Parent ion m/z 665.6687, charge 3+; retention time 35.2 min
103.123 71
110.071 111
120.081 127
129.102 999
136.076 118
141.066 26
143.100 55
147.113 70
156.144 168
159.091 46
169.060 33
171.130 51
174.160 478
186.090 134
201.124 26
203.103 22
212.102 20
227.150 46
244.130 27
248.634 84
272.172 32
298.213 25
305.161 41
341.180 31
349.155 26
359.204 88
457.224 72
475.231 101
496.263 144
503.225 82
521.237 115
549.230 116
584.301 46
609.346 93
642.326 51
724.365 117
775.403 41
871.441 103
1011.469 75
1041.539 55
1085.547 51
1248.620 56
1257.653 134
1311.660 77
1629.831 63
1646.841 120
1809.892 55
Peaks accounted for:
ion	m/z
H immonium	110.071
F immonium	120.081
Y immonium	136.076
b2-NH3+	169.060
b2+	186.090
y4++	248.634
y2+	272.172
b3+	349.155
y3+	359.204
y4+	496.263
y5+	609.346
y6+	724.365
y14++	775.403
y7+	871.441
b10+	1011.469
y9+	1041.539
y15-NH3+	1629.831
y15+	1646.841
y16+	1809.892
First choice: ANYPNHSGLGLFDIHSPR
Confidence: 0.99
Not ruled out: none found
Elemental formula: C89H131N27O26
Share of listed intensity explained: 34%
Backbone bonds with an ion: 11 of 17
Neutral mass: 1993.984 Da

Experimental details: Digestion of the proteins employed trypsin.